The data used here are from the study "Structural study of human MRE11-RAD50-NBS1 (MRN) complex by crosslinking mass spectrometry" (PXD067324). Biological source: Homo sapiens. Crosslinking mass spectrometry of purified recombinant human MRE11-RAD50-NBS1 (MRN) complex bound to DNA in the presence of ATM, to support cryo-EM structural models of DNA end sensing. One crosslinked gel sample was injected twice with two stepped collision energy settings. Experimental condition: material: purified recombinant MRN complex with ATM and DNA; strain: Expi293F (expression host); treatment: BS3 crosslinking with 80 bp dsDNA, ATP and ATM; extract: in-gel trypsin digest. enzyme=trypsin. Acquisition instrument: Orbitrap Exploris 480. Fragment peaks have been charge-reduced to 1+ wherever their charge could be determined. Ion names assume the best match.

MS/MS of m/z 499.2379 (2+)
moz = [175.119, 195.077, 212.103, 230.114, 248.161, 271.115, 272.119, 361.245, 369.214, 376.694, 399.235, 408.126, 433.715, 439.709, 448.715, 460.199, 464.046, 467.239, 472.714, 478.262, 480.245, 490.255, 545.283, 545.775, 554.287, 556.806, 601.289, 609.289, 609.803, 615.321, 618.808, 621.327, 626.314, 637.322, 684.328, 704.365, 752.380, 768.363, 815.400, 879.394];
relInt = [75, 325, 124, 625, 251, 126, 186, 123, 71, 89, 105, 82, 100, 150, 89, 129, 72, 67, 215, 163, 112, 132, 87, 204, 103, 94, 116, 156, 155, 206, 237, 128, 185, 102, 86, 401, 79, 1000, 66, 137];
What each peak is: y2 +TK at 248.161, y3 +L at 361.245, y5 +EM at 621.327, y6 +M(+15.99) at 768.363, y7²⁺ +Q at 448.715, b2 +TQ at 230.114, y6-CH4SO at 704.365, y7-NH3 at 879.394, y7-H2O²⁺ at 439.709, b2-H2O at 212.103, p-CH4SO²⁺ at 467.239, int(M(+15.99)EM) at 408.126
Hits:
1) TQM(+15.99)EMLTK | 0.55
2) TQMEM(+15.99)LTK | 0.45
Taxon: Homo sapiens; Neutral mass: 996.461 Da